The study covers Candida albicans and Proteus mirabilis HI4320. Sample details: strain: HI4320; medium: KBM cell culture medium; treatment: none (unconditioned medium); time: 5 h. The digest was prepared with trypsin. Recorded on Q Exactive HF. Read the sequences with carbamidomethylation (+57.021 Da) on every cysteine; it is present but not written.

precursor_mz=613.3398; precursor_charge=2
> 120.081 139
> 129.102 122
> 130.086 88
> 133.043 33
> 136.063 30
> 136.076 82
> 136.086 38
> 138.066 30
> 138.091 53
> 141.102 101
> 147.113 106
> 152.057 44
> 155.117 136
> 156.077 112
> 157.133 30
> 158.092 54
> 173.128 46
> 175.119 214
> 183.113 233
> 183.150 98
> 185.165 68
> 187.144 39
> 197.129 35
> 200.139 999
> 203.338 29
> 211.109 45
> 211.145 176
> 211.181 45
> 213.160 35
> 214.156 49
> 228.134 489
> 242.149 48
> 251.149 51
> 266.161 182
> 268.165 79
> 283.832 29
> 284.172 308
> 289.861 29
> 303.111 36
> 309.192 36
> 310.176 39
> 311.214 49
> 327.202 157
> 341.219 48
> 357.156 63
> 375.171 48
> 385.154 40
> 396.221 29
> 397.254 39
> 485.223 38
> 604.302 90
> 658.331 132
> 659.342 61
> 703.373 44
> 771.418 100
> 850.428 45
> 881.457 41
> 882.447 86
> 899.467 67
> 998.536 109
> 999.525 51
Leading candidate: NLVQICTIHK [secure, 99%]
Modifications: only the fixed ones; Formula: C53H92N16O15S; Mass error: +0.1 ppm; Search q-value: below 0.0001; Source protein: RecBCD enzyme subunit RecB (recB, B4F2F7); Organism: Proteus mirabilis; Order not fixed by the main ion series: N1-L2, C6-T7
Assigned peaks: 147.113 (y_1+) | 284.172 (y_2+) | 397.254 (y_3+) | 658.331 (y_5+) | 771.418 (y_6+) | 899.467 (y_7+) | 998.536 (y_8+) | 228.134 (b_2+) | 327.202 (b_3+) | 129.102 (y_1-H2O+) | 130.086 (y_1-NH3+) | 266.161 (y_2-H2O+) | 881.457 (y_7-H2O+) | 882.447 (y_7-NH3+) | 211.109 (b_2-NH3+) | 309.192 (b_3-H2O+) | 310.176 (b_3-NH3+) | 200.139 (a_2+) | 185.165 (int LV-CO) | 213.160 (int LV) | 214.156 (int QI-CO) | 242.149 (int QI) | 251.149 (int IH) | 341.219 (int LVQ) | 357.156 (int ICT-H2O) | 375.171 (int ICT) | 133.043 (Imm-C(cam))